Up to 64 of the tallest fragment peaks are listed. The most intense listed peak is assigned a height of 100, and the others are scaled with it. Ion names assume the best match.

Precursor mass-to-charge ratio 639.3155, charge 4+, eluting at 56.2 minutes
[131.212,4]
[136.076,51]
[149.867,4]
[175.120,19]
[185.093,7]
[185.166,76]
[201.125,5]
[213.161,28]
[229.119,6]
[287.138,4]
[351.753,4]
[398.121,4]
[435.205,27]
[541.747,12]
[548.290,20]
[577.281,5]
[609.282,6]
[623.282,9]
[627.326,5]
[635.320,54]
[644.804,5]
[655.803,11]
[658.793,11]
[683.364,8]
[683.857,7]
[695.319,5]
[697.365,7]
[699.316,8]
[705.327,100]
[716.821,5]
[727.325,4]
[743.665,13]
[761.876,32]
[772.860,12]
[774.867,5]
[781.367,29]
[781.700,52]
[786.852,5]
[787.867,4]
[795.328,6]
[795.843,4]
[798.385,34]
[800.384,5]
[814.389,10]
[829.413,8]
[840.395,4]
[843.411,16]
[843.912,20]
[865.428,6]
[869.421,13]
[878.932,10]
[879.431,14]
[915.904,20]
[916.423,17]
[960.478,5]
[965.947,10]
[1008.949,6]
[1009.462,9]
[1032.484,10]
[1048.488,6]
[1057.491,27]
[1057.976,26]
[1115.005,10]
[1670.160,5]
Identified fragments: 136.076 immonium Y | 175.120 y1 | 185.093 internal PS | 185.166 a2 | 201.125 internal SI | 213.161 b2 | 229.119 internal ID | 287.138 y2-NH3 | 435.205 y3 | 548.290 y4 | 635.320 y5 | 781.367 y6-NH3 | 795.328 y13(2+) | 798.385 y6 | 869.421 y7 | 915.904 y16(2+) | 1008.949 y18(2+) | 1032.484 y8 | 1048.488 y19-H2O(2+) | 1057.491 y19(2+) | 1115.005 y20(2+)
Proposed peptide: IVIDPSVGALGYGIEYAYSIMER, carrying a potassium ion in place of a proton (+37.956 Da) at an undetermined site (0.90)
Precursor neutral mass: 2553.233 Da

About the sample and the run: The sample material stems from Desulfofundulus sp. TPOSR. Sample details: strain: TPOSR (DSM 110707); genome: GCF_011393055.1; material: cells; treatment: lactate (20 mM) as electron donor; time: mid-exponential phase. The proteins had been digested by trypsin. Spectra from Orbitrap Exploris 480, fragmentation method HCD.